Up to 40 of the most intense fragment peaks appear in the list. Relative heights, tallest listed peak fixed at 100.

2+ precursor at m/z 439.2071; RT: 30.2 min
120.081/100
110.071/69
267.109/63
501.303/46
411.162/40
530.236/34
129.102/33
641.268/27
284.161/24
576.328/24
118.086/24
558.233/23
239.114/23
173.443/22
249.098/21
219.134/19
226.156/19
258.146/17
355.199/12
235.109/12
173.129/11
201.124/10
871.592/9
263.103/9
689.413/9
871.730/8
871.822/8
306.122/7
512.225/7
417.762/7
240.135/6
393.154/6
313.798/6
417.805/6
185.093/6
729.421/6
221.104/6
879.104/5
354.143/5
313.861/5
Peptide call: HESGFTTV (99%)
Mods: none
Molecular formula: C38H56N10O14
Error: +2.2 ppm
Bond coverage: 6 of 7
Source protein: Arf-GAP with Rho-GAP domain, ANK repeat and PH domain-containing protein 2 (ARAP2, Q8WZ64)
Identified fragments: 110.071 -> H immonium; 118.086 -> y1; 120.081 -> F immonium; 201.124 -> y2-H2O; 219.134 -> y2; 239.114 -> a2; 249.098 -> b2-H2O; 267.109 -> b2; 354.143 -> b3; 393.154 -> b4-H2O; 411.162 -> b4; 530.236 -> a5; 558.233 -> b5; 641.268 -> b6-H2O

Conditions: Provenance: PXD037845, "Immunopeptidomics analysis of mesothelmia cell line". Material from Homo sapiens was analysed. Enzyme field: none; sample not digested. Instrument: Orbitrap Fusion.